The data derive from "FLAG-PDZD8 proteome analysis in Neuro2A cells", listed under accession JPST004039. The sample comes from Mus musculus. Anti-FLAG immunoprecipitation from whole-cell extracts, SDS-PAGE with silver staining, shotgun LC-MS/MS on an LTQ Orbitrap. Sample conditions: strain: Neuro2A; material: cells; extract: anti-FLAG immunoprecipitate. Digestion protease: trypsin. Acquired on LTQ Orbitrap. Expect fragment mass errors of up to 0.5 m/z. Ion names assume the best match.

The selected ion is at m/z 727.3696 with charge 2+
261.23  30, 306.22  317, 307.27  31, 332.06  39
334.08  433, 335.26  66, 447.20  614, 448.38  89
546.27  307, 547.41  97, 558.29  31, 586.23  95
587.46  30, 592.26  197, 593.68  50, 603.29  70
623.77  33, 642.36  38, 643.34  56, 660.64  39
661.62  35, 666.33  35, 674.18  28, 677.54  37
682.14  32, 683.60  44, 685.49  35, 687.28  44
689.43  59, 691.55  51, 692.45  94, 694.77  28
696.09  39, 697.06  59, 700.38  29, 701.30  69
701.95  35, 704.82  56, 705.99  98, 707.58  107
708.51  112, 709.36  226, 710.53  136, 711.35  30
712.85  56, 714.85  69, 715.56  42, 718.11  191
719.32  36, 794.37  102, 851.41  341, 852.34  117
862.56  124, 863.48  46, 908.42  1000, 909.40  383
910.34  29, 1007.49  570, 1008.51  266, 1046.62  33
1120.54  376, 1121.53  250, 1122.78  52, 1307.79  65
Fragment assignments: y3 +GQK 332.06, y5 +PY 592.26, y7 +SD 794.37, y8 +G 851.41, y9 +G 908.42, y10 +V 1007.49, y11 +I 1120.54, b2 +(+57.02)-LY 334.08, b3 +I 447.20, b4 +V 546.27, b5 +G 603.29, b8 +GSD 862.56, y6-H2O 689.43, a2 306.22, b3 isotope 448.38, b4 isotope 547.41, y8 isotope 852.34, b8 isotope 863.48, y9 isotope 909.40, y10 isotope 1008.51, y11 isotope 1121.53
Ranked matches: {"(+57.02)-LYIVGGSDPYGQK": 0.70}
Observed mass: 1452.725 Da